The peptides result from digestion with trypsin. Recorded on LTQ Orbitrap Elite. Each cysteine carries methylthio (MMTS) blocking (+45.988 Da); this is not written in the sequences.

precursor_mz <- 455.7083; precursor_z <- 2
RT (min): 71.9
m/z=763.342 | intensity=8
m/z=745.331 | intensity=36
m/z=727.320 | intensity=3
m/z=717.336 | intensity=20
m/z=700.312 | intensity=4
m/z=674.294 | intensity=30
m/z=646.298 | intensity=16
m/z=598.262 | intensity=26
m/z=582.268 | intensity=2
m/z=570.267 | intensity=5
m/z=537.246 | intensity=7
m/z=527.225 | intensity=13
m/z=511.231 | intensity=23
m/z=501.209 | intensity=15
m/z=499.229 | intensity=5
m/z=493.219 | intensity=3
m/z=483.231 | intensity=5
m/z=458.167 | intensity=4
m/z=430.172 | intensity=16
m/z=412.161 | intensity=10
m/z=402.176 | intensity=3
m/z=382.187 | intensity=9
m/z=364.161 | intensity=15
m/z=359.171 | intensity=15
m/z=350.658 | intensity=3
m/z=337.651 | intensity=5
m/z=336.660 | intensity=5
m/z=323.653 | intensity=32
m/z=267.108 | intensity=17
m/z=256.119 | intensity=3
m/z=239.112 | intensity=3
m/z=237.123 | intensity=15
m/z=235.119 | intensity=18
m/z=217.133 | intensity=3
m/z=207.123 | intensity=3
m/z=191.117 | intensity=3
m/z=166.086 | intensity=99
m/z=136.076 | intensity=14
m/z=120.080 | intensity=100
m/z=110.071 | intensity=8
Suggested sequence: FPHEYAF (fairly confident, 95%)
Mods: none
Molecular formula: C46H55N9O11
Calculated mass: 909.4021 Da
Mass error: -0.1 ppm
Bond coverage: 5 of 6
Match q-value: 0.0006
Observed mass: 909.402 Da
Peak identities:
- immonium H, 110.07
- immonium F, 120.08
- immonium Y, 136.08
- y1+, 166.09
- internal PH-CO, 207.12
- a2+, 217.13
- internal PH, 235.12
- y2+, 237.12
- internal HE-CO, 239.11
- b4++, 256.12
- internal HE, 267.11
- b5++, 337.65
- b6-H2O++, 364.16
- b3+, 382.19
- internal HEY-H2O, 412.16
- internal HEY, 430.17
- b4-H2O+, 493.22
- internal HEYA, 501.21
- b4+, 511.23
- internal PHEY, 527.23
- internal PHEYA, 598.26
- a5+, 646.30
- b5+, 674.29
- a6+, 717.34
- b6-H2O+, 727.32
- b6+, 745.33
- y6+, 763.34